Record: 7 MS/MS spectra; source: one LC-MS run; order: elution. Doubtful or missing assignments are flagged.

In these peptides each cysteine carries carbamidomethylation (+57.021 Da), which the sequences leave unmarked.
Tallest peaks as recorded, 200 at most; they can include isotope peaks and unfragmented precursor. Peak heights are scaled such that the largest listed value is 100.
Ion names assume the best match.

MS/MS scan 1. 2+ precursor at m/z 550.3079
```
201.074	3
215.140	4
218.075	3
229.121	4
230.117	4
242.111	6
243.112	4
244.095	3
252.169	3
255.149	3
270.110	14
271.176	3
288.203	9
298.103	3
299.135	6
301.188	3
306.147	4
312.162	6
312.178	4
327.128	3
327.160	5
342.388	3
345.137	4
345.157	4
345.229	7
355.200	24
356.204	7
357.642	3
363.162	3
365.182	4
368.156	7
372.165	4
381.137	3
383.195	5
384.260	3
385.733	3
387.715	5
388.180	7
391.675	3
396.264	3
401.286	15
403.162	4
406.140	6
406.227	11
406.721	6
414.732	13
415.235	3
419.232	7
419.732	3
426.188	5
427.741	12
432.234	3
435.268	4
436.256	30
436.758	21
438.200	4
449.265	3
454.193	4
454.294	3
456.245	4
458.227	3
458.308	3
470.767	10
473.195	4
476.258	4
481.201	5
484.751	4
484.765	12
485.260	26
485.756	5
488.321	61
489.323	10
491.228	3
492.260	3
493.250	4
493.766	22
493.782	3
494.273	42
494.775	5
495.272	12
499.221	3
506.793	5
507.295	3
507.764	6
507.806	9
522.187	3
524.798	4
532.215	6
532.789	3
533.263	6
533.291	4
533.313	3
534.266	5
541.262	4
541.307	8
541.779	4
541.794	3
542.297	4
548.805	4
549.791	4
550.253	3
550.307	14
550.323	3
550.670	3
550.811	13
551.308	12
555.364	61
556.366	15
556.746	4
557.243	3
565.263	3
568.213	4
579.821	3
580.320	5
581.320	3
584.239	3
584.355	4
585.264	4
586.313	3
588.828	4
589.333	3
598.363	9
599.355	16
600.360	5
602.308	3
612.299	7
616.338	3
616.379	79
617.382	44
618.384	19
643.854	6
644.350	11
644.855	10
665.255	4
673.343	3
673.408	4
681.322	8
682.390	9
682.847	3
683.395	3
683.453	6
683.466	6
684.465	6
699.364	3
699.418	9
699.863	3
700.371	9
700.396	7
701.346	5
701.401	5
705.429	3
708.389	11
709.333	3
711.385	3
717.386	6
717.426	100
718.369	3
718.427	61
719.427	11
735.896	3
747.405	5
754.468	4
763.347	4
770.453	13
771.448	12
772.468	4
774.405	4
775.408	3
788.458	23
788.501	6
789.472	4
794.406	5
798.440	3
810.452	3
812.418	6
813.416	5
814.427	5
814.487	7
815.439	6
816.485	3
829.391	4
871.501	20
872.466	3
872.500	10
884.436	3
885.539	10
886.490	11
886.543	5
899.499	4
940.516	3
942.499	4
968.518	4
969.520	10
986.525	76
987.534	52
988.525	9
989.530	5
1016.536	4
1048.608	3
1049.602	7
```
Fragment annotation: 717.426 is y6 | 616.379 is y5 | 986.525 is y9 | 488.321 is y4 | 718.427 is y6 isotope | 987.534 is y9 isotope | 617.382 is y5 isotope | 436.256 is y8++ | 485.260 is y9-NH3++ | 355.200 is a4 | 788.458 is y7 | 493.766 is y9++ | 436.758 is y8++ isotope | 871.501 is y8 | 618.384 is y5 2nd isotope | 599.355 is y5-NH3 | 401.286 is y3 | 270.110 is int DT(-h2o)A | 550.307 is parent++ | 550.811 is parent++ isotope | 770.453 is y7-H2O | 551.308 is parent++ 2nd isotope | 484.765 is y9-H2O++ | 427.741 is y8-NH3++ | 719.427 is y6 2nd isotope | 489.323 is y4 isotope | 872.500 is y8 isotope | 288.203 is y2 | 699.418 is y6-H2O | 598.363 is y5-H2O | 541.307 is parent-H2O++ | 681.322 is b7-H2O | 356.204 is a4 isotope | 612.299 is b6 | 388.180 is int ATQS | 700.396 is y6-NH3 | 312.162 is b3 | 812.418 is b8 | 383.195 is b4 | 701.401 is y6-NH3 isotope | 794.406 is b8-H2O | 813.416 is b8 isotope | 600.360 is y5-NH3 isotope | 365.182 is b4-H2O | 542.297 is parent-NH3++ isotope | 968.518 is y9-H2O | 229.121 is b2 | 271.176 is y2-NH3 | 384.260 is y3-NH3 | 541.794 is parent-NH3++ | 385.733 is y7-H2O++
Candidates: {"LDT(-h2o)ATQSLIR": "toss-up, 45%", "LDT(-h2o)ATQSLLR": "toss-up, 45%"}
The I/L forms fit the peaks equally well.

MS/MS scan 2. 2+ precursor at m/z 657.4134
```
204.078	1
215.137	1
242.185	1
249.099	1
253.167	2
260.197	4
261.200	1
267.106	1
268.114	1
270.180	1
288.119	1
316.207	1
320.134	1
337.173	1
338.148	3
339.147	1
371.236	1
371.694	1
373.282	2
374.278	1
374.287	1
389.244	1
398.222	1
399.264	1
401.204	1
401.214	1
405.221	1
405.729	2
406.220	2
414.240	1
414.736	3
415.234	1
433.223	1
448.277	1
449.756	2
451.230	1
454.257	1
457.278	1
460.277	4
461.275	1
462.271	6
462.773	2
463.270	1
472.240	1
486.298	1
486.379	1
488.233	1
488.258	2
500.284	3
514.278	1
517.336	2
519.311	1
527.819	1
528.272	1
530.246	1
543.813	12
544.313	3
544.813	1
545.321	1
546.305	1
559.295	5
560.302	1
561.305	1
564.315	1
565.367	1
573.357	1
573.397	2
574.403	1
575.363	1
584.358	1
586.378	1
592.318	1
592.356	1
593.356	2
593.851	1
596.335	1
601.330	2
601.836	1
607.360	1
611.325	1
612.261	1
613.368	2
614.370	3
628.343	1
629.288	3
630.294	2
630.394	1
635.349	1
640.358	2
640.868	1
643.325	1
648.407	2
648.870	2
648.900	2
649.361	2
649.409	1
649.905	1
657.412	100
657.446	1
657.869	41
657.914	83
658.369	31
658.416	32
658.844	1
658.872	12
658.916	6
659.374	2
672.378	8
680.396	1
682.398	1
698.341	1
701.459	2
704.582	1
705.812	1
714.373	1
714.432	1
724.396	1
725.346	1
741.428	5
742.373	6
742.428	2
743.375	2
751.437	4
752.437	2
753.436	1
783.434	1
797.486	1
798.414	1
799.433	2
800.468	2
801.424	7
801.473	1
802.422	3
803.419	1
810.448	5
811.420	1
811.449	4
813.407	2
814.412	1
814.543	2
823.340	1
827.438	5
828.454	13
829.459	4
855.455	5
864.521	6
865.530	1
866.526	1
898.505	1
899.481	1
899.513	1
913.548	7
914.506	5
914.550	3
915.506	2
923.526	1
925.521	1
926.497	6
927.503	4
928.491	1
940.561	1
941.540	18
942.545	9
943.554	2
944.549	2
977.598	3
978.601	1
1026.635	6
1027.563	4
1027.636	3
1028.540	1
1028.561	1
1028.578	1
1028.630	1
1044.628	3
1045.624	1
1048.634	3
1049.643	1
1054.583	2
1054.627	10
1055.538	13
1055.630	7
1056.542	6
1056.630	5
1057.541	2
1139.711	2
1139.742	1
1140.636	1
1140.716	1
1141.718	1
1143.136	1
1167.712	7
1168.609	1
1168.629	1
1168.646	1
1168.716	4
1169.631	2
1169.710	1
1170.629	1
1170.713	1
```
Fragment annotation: none
Candidates: not identified

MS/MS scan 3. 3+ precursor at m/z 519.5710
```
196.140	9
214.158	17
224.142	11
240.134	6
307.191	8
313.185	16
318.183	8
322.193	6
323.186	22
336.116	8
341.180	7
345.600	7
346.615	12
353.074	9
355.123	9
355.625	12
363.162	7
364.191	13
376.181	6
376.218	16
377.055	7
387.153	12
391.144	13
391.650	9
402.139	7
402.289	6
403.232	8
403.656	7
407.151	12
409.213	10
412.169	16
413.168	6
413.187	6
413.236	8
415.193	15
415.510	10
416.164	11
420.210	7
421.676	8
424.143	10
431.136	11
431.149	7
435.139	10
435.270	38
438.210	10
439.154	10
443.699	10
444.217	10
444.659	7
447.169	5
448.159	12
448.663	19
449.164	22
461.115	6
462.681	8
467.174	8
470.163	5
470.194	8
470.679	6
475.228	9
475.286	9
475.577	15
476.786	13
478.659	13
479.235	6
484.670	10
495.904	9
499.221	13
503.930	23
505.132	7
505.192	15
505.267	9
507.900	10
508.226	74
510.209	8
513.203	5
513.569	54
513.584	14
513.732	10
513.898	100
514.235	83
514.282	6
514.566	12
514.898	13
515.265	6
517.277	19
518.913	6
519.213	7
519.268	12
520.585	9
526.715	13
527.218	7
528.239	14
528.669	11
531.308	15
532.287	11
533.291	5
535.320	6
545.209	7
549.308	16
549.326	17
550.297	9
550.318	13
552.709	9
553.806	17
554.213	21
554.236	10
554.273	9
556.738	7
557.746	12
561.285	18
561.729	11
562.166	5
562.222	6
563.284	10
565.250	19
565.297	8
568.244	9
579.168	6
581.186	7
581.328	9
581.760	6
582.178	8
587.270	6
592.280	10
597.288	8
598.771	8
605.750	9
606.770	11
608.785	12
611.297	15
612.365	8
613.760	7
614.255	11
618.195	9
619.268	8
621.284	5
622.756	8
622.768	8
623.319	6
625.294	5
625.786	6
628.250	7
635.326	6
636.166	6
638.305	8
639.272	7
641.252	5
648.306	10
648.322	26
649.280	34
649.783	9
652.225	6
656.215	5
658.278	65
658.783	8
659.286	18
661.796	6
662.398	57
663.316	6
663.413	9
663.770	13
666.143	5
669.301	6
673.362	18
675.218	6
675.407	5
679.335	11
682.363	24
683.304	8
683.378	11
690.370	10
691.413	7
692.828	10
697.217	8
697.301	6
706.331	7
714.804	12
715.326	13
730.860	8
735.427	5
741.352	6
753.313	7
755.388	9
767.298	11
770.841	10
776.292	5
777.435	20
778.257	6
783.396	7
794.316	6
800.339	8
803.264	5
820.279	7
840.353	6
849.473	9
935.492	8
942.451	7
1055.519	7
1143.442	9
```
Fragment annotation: 513.898 is parent-NH3+++ | 514.235 is parent-NH3+++ isotope | 508.226 is y8++ | 658.278 is y11++ | 662.398 is y5 | 513.569 is parent-H2O+++ | 435.270 is y3 | 649.280 is y11-H2O++ | 323.186 is y5-NH3++ | 777.435 is y6 | 565.250 is y9++ | 214.158 is a2 | 313.185 is b3 | 549.308 is y4 | 514.898 is parent-NH3+++ 3rd isotope | 499.221 is y8-H2O++ | 514.566 is parent-NH3+++ 2nd isotope | 224.142 is b2-H2O | 614.255 is y10-NH3++ | 532.287 is y4-NH3 | 415.510 is y10+++ | 353.074 is int NE(ca)A | 649.783 is y11-H2O++ isotope | 622.756 is y10++ | 658.783 is y11++ isotope | 556.738 is y9-NH3++ | 613.760 is y10-H2O++ | 533.291 is y4-NH3 isotope
Candidates: {"QLADNEADLNLFR with a calcium ion in place of two protons (+37.947 Da) (unlocalised)": "very likely, 90%"}

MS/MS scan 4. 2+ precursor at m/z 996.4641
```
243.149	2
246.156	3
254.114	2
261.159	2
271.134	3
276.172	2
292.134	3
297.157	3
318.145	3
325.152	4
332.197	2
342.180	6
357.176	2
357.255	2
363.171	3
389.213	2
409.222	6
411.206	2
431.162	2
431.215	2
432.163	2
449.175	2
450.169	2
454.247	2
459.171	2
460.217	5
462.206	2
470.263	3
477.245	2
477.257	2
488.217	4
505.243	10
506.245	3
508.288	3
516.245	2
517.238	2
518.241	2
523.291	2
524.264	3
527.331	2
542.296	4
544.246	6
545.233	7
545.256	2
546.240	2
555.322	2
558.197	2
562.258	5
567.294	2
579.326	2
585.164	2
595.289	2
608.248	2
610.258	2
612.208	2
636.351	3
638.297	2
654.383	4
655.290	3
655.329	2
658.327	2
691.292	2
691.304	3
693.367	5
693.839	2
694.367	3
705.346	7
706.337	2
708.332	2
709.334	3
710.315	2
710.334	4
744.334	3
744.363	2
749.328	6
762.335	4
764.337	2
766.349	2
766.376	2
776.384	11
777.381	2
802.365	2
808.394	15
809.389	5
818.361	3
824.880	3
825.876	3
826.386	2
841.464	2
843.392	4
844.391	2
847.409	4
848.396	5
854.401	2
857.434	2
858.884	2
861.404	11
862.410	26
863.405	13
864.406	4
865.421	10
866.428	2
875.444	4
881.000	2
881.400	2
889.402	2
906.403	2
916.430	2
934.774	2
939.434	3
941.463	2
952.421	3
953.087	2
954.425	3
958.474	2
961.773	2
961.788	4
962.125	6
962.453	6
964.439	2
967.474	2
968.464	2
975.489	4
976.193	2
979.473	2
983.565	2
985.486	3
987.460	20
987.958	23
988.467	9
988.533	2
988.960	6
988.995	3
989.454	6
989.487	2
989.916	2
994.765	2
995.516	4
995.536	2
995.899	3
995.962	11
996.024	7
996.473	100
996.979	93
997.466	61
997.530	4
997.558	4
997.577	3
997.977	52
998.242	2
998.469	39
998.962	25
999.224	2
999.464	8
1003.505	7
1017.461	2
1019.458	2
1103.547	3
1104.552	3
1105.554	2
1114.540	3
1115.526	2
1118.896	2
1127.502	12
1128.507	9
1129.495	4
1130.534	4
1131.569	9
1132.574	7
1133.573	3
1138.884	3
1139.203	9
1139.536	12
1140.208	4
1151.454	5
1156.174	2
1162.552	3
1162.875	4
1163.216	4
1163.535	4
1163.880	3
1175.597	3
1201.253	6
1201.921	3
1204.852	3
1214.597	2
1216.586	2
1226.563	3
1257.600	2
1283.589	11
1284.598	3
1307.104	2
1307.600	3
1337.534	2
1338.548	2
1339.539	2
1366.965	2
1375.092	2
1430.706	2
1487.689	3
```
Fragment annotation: none
Candidates: unidentified

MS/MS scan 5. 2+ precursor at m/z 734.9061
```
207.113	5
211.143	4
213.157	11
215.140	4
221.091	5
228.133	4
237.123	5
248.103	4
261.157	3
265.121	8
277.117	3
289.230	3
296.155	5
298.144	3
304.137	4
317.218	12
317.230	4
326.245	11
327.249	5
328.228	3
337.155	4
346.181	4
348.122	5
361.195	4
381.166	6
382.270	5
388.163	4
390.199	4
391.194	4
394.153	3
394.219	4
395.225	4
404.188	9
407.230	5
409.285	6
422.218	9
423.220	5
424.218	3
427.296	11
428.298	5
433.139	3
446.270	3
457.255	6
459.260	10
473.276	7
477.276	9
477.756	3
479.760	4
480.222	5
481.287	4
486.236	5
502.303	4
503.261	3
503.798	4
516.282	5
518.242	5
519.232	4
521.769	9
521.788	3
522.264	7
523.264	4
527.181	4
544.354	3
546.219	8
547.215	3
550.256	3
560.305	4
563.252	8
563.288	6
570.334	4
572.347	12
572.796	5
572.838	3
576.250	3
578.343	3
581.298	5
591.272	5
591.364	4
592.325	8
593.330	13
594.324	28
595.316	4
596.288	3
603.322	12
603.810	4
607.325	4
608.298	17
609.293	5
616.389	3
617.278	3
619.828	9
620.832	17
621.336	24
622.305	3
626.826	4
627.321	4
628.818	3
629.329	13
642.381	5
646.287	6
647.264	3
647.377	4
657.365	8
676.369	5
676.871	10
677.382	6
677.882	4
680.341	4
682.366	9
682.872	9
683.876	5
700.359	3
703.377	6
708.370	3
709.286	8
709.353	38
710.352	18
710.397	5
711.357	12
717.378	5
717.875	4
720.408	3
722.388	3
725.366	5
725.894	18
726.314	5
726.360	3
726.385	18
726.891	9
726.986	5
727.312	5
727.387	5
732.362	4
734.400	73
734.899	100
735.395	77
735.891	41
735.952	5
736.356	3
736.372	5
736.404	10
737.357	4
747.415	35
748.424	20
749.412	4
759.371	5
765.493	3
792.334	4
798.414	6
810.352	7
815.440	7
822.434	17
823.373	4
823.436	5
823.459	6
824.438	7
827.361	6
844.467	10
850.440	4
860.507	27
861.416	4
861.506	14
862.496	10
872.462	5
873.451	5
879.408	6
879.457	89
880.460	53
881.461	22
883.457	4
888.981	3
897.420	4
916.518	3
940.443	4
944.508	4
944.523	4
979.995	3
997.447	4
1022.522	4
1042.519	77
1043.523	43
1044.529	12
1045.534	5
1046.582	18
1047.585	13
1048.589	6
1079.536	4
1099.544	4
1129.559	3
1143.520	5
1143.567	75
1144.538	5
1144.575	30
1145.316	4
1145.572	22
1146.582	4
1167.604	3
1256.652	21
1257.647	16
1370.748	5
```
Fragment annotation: 734.899 is parent++ isotope | 735.395 is parent++ 2nd isotope | 734.400 is parent++ | 735.891 is parent++ 3rd isotope | 747.415 is y7 | 860.507 is y8 | 621.336 is y11++ isotope | 748.424 is y7 isotope | 1046.582 is y9 | 725.894 is parent-NH3++ | 608.298 is b5 | 620.832 is y11++ | 861.506 is y8 isotope | 1047.585 is y9 isotope | 422.218 is b4 | 592.325 is y10++ | 703.377 is b6-H2O | 1048.589 is y9 2nd isotope | 677.382 is y12++ | 591.272 is b5-NH3 | 423.220 is b4 isotope | 1022.522 is b9 | 228.133 is b2 | 361.195 is b6++ | 394.219 is a4 | 677.882 is y12++ isotope | 503.261 is b9-NH3++ | 446.270 is y4
Candidates: {"NLGHWLGMITIGR selected as M+1": "near certain, 99%"}
Share of listed intensity explained: 29%

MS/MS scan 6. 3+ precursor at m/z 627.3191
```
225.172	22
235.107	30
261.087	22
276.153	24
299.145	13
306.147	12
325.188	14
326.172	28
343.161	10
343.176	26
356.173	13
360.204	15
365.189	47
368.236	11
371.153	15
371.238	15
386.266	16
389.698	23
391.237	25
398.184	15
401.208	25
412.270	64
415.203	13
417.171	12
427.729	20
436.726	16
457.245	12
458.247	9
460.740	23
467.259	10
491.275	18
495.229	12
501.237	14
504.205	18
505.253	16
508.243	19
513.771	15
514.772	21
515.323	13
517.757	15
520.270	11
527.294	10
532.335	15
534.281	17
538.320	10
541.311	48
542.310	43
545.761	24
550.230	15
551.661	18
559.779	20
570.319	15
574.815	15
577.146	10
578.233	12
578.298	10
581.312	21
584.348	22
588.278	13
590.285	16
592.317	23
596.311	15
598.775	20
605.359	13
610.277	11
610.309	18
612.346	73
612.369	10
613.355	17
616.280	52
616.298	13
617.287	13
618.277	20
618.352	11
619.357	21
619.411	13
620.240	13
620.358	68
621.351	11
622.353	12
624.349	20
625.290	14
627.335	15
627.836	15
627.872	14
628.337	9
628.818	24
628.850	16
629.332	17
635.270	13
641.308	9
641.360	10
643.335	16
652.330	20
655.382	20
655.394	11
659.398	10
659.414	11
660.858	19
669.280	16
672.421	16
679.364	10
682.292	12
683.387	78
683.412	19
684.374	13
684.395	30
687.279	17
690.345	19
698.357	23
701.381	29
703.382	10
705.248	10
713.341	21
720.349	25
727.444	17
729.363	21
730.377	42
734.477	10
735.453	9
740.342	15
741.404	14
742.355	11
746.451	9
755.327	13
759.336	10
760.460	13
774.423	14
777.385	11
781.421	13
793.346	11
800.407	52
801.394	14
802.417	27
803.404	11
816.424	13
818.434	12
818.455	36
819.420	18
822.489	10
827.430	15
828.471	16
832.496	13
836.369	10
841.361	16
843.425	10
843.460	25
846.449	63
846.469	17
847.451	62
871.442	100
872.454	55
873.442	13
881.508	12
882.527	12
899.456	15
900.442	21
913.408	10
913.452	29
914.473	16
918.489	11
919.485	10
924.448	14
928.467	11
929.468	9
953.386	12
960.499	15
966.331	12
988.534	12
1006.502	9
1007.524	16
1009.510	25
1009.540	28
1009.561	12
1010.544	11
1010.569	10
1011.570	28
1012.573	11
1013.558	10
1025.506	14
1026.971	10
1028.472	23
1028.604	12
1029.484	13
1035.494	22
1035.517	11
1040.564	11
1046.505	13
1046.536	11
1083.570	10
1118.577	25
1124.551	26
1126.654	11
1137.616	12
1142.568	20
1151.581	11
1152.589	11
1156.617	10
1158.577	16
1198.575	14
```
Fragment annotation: 871.442 is b8 | 683.387 is y7 | 612.346 is y6 | 846.449 is y8 | 847.451 is y8 isotope | 800.407 is b7 | 616.280 is b5 | 541.311 is y5 | 365.189 is b6++ | 684.395 is y7 isotope | 343.176 is b3 | 1009.510 is y9 | 729.363 is b6 | 613.355 is y6 isotope | 590.285 is b10-H2O++ | 505.253 is y9++ | 517.757 is b9++ | 617.287 is b5 isotope | 306.147 is int AAY | 1151.581 is y11 | 1152.589 is y11 isotope
Candidates: {"RADCILAAYYAAE(-h2o)AALR": "long shot, 35%"}

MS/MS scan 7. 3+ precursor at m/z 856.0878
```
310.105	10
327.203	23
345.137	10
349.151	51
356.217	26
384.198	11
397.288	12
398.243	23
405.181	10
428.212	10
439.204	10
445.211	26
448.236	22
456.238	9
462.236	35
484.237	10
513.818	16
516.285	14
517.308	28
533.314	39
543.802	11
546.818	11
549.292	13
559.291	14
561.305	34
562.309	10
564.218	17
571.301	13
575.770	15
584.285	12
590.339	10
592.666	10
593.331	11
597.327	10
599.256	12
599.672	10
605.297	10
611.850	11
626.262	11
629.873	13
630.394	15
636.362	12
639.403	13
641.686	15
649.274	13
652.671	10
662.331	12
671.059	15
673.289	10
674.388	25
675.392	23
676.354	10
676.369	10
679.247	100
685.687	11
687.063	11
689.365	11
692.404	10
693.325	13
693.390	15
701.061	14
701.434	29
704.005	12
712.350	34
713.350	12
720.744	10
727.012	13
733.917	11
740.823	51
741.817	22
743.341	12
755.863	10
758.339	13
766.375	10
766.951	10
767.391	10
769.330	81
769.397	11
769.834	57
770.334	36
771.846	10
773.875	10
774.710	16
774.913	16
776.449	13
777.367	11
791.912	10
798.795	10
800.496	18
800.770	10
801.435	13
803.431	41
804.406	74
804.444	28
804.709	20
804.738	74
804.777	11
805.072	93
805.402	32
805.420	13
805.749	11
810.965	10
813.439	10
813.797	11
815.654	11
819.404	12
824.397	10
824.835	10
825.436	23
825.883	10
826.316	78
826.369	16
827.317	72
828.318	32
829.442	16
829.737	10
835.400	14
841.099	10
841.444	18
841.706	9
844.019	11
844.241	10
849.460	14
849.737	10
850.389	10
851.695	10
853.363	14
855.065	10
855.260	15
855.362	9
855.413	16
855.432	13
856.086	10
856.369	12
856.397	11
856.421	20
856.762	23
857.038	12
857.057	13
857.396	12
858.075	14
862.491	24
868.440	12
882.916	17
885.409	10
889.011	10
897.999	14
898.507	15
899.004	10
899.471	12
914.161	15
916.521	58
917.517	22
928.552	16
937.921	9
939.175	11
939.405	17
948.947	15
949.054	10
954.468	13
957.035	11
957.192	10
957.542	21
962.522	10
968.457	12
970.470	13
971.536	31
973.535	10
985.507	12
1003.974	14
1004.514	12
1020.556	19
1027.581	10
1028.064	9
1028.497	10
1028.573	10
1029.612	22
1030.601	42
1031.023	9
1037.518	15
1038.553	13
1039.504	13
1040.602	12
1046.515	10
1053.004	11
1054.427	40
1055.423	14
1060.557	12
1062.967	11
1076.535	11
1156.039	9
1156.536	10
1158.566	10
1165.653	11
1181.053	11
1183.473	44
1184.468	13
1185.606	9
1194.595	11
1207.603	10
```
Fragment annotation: 679.247 is y5 | 769.330 is y13++ | 826.316 is y6 | 827.317 is y6 isotope | 916.521 is b8 | 769.834 is y13++ isotope | 740.823 is y12++ | 349.151 is b3 | 1183.473 is y9 | 803.431 is b7 | 1054.427 is y8 | 770.334 is y13++ 2nd isotope | 462.236 is b4 | 561.305 is b5 | 828.318 is y6 2nd isotope | 445.211 is b4-NH3 | 356.217 is int VE(me)L | 398.243 is int NALV | 856.762 is parent+++ 2nd isotope | 1029.612 is b9 | 917.517 is b8 isotope | 856.421 is parent+++ isotope | 564.218 is y4 | 939.405 is y7 | 1055.423 is y8 isotope | 1184.468 is y9 isotope | 1053.004 is y18++ | 1165.653 is b11-H2O | 562.309 is b5 isotope | 825.883 is y14++ | 856.086 is parent+++
Candidates: {"YNALVVE(me)LLGPSLEDLFDNCDR": "likely, 65%"}

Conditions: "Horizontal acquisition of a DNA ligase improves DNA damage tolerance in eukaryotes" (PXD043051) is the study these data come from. Sample source (organism): Adineta vaga. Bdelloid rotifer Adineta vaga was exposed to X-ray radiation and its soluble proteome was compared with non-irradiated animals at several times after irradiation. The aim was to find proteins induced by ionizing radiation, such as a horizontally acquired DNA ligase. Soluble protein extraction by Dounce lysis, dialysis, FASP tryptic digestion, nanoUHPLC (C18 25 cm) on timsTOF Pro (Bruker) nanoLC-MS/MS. Conditions of this sample: material: whole animal soluble protein extract. The sample was digested using trypsin. Spectra from timsTOF Pro.